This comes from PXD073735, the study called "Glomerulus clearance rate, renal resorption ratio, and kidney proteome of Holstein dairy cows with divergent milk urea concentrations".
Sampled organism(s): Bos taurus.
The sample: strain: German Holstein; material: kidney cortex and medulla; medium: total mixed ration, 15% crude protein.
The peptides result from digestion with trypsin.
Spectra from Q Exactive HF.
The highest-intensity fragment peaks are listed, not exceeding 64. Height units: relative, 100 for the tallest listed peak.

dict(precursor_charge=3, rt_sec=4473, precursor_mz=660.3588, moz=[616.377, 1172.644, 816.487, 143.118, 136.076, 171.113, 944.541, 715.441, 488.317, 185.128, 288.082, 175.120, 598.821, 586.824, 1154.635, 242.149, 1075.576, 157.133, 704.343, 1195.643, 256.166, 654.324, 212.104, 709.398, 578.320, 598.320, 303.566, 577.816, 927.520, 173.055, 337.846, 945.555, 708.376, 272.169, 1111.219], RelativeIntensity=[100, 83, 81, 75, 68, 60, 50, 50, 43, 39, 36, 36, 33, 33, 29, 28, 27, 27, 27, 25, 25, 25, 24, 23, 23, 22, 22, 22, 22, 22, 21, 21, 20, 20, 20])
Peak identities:
y1 +R: 175.120
y4 +SIL: 488.317
y5 +Q: 616.377
y6 +V: 715.441
y7 +T: 816.487
y8 +Q: 944.541
y9 +M: 1075.576
y10 +P: 1172.644
y10++: 586.824
b2 +AV: 171.113
b3 +A: 242.149
y8-NH3: 927.520
y10-H2O: 1154.635
y10-H2O++: 577.816
y10-NH3++: 578.320
a2: 143.118
imm Y: 136.076
Likeliest peptide: AVATTVTYPMQTVQSILR 99%
Formula: C87H147N23O27S
Monoisotopic mass: 1978.0557 Da
Error: -0.6 ppm
Intensity explained: 65%
Protein match: Peroxisomal membrane protein PMP34 (SLC25A17, Q2KJJ1)
Position in protein: 214-231